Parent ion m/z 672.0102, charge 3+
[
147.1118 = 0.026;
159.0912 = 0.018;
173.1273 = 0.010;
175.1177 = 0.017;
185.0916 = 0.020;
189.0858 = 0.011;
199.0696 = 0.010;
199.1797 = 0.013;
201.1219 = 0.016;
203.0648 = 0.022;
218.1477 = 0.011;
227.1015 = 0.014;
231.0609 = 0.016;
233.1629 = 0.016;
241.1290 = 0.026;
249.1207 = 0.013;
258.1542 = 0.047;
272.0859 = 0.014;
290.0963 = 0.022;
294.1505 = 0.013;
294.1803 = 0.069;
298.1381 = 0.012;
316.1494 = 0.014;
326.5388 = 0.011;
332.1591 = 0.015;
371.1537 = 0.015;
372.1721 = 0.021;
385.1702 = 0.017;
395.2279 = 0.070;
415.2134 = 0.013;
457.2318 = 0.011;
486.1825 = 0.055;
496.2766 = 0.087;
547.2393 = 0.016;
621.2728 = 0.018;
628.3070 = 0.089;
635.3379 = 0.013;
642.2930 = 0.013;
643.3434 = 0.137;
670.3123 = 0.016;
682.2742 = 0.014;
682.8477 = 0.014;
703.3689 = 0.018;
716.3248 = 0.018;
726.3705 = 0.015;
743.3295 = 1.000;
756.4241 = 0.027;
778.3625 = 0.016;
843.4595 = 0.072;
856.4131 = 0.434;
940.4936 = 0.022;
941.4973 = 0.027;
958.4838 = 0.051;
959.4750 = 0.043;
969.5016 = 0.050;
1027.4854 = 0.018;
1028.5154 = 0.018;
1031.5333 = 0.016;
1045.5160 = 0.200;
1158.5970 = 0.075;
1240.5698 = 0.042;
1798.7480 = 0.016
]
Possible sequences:
* TRPSADDILSDSLFTTFK | 0.99
Monoisotopic mass: 2013.0055 Da
Matched intensity: 85%
Protein match: non-specific serine/threonine protein kinase (MEDL_17241, A0A8S3R7B0)
Stretches of unproven order: T1-R2, P3-D6
Assignments:
147.11	y1
294.18	y2
395.23	y3
496.28	y4
643.34	y5
756.42	y6
843.46	y7
958.48	y8
1045.52	y9
1158.60	y10
258.15	b2
628.31	b6
743.33	b7
372.17	b7^2
856.41	b8
969.50	b9
241.13	b2-NH3
1240.57	b12-H2O
941.50	a9
173.13	int(LS-CO)
185.09	int(PS)
201.12	int(LS)
203.06	int(SD)
231.06	int(DD)
249.12	int(FT)
272.09	int(SDS-H2O)
290.10	int(SDS)
298.14	int(LSD-H2O)
316.15	int(LSD)
371.15	int(PSAD)
486.18	int(PSADD)

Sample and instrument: Sample source (organism): Mytilus edulis. The protease used was trypsin. What were the spectra measured on? Q Exactive.